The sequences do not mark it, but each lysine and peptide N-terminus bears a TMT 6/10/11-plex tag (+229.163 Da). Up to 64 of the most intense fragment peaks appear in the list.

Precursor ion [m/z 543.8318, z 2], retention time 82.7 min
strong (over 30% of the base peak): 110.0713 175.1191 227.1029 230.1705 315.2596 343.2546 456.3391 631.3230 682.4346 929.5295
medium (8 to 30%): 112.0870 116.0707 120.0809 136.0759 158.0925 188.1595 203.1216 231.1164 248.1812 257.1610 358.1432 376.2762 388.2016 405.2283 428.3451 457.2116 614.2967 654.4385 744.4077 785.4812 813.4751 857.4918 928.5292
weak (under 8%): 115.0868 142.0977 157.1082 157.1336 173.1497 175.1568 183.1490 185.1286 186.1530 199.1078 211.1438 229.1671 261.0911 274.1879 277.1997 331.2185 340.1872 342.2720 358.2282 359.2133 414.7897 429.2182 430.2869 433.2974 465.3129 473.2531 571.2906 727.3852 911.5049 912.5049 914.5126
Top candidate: LLPEMVR
Probability correct: 0.99
Mods: only the fixed ones; Elemental formula: C46[13C]4H88N11[15N]O12S; Mass error: +1.9 ppm; Intensity explained: 70%; Cleavages seen: 5 of 6; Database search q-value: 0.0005; From protein: GDP-fucose protein O-fucosyltransferase 2 (POFUT2, Q9Y2G5); Organism: Homo sapiens; Neutral mass: 1085.649 Da; Stretches of unproven order: P3-E4
What each peak is: 112.0870: imm(R-NH3); 157.1082: y(1)-H2O; 158.0925: y(1)-NH3; 175.1191: y(1); 183.1490: LP-CO internal; 199.1078: PE-CO internal; 203.1216: MV-CO internal; 211.1438: LP internal; 227.1029: PE internal; 230.1705: intact tag; 231.1164: MV internal; 257.1610: y(2)-NH3; 261.0911: EM internal; 274.1879: y(2); 315.2596: a(1); 340.1872: LPE internal; 343.2546: b(1); 358.1432: PEM internal; 388.2016: y(3)-NH3; 405.2283: y(3); 428.3451: a(2); 456.3391: b(2); 457.2116: PEMV internal; 614.2967: y(5)-NH3; 631.3230: y(5); 654.4385: a(4); 682.4346: b(4); 727.3852: y(6)-NH3; 744.4077: y(6); 785.4812: a(5); 813.4751: b(5)

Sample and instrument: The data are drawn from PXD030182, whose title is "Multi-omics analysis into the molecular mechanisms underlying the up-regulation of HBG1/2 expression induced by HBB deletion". The sample derives from Homo sapiens. Recorded for this sample: strain: HUDEP2; material: cells; mixed conditions: wild type and HBB knockout. Enzyme: trypsin. Acquisition details: instrument LTQ Orbitrap, fragmentation HCD.